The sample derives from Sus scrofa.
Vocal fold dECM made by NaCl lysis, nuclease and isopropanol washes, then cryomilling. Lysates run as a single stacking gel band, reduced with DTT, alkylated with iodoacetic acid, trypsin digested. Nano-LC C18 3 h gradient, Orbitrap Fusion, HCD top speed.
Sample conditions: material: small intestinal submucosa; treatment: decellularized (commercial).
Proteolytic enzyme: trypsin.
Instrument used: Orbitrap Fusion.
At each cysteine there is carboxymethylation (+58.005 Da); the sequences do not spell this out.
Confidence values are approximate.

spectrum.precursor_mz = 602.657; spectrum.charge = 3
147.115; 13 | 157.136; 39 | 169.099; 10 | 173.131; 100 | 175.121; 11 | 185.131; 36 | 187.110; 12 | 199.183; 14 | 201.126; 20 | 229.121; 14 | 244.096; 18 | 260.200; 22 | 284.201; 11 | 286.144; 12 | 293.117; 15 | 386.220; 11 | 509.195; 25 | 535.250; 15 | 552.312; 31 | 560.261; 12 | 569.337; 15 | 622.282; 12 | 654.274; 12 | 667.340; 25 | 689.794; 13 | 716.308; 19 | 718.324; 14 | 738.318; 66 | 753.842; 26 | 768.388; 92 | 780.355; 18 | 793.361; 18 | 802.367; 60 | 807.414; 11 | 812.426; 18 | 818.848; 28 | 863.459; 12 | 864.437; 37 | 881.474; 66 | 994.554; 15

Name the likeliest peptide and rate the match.
1) ALVEGVDQLLTDYEIK [very high, 99%]

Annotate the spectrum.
{"147.115": "y1", "260.200": "y2", "552.312": "y4", "667.340": "y5", "768.388": "y6", "881.474": "y7", "994.554": "y8", "185.131": "b2", "284.201": "b3", "569.337": "b6", "812.426": "b8", "863.459": "y7-H2O", "157.136": "a2", "201.126": "internal-VE-CO", "229.121": "internal-VE", "244.096": "internal-DQ", "286.144": "internal-VEG", "293.117": "internal-YE", "509.195": "internal-TDYE"}

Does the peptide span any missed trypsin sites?
It has none.